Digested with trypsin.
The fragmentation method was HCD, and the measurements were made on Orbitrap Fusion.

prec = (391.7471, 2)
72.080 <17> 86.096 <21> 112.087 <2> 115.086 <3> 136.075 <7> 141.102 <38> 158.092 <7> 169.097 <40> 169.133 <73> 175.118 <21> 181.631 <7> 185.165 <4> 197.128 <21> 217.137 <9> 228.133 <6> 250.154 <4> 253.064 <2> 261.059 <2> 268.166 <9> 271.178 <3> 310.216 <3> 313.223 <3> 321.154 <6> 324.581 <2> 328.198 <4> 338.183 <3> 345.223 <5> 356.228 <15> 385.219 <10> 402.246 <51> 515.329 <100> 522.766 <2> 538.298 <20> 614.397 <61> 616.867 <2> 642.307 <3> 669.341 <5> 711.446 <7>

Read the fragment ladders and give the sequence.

With m/z 391.7471 and charge 2+, the precursor has a neutral mass of 781.480 Da.

y series, read from the C-terminus, beginning at water plus a proton (19.018):
y1 175.118: +156.100 = R
y3 345.223: +170.105 = a gap consistent with A + V, or G + L/I
y4 402.246: +57.023 = G
y5 515.329: +113.083 = L/I
y6 614.397: +99.068 = V
y7 711.446: +97.049 = P
Delta mass, final y ion to intact peptide (MH+): 71.04 = A

b series, reading in from the N-terminus, initial value a proton (1.007):
b2 169.097: +168.090 = a gap consistent with A + P
b3 268.166: +99.069 = V

The steps fix APVLG<170.105>R, where a mass stands for residues that they leave open. Read L as L or I.

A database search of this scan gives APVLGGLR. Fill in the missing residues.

GL accounts for the 170.105 gap (calc. 170.106).
Total: 781.481 Da calculated, 781.480 Da from the precursor.

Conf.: 99%
Explained peaks: 175.118 is y1, 345.223 is y3, 402.246 is y4, 515.329 is y5, 614.397 is y6, 711.446 is y7, 356.228 is y7^2, 169.097 is b2, 268.166 is b3, 158.092 is y1-17, 271.178 is y2-17, 328.198 is y3-17, 385.219 is y4-17, 250.154 is b3-18, 141.102 is a2, 169.133 is int PV-28, 197.128 is int PV, 228.133 is int LGG, 72.080 is immonium V, 86.096 is immonium L/I, 112.087 is immonium R-17